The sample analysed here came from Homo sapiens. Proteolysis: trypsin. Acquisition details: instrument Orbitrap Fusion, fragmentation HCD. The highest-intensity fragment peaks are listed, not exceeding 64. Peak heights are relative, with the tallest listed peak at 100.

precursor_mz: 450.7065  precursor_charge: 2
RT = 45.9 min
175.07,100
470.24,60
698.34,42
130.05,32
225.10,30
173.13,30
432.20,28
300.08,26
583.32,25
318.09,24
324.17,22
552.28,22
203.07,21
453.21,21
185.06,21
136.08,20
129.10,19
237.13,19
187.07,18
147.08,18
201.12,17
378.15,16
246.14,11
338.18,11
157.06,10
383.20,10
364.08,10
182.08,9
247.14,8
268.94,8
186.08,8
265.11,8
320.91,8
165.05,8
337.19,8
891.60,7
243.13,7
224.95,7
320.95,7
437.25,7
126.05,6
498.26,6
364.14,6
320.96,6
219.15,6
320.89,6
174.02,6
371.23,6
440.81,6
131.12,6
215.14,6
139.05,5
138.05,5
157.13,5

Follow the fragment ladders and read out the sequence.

Precursor (2+) at m/z 450.7065: neutral mass 899.398 Da.

y series, read from the C-terminus, beginning at water plus a proton (19.018):
y1 147.08: +128.06 = Q
y2 246.14: +99.06 = V
y3 383.20: +137.06 = H
y4 470.24: +87.04 = S
y5 583.32: +113.08 = L/I
y6 698.34: +115.02 = D
The whole peptide (MH+) lies 202.07 above the last y ion, matching a gap consistent with A + M, or C + V, or D + S

b series, N-terminal residue first, counted from a proton (1.007):
b2 203.07: +202.06 = a gap consistent with A + M, or C + V, or D + S
b3 318.09: +115.02 = D

The steps fix <202.06>DLSHVQ, where a mass stands for residues that they leave open. Leu and Ile weigh the same, so both are written L.

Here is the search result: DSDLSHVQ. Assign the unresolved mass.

202.06 = DS (calculated 202.059)
Whole peptide: calculated 899.398 Da, measured 899.398.

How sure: near certain, 99%
Matched peaks: 175.07 -> a(2); 470.24 -> y(4); 698.34 -> y(6); 130.05 -> y(1)-NH3; 225.10 -> int. SH; 173.13 -> int. LS-CO; 300.08 -> b(3)-H2O; 583.32 -> y(5); 318.09 -> b(3); 324.17 -> int. SHV; 203.07 -> b(2); 453.21 -> y(4)-NH3; 185.06 -> b(2)-H2O; 237.13 -> int. HV; 147.08 -> y(1); 201.12 -> int. LS; 246.14 -> y(2); 338.18 -> int. LSH; 383.20 -> y(3); 437.25 -> int. LSHV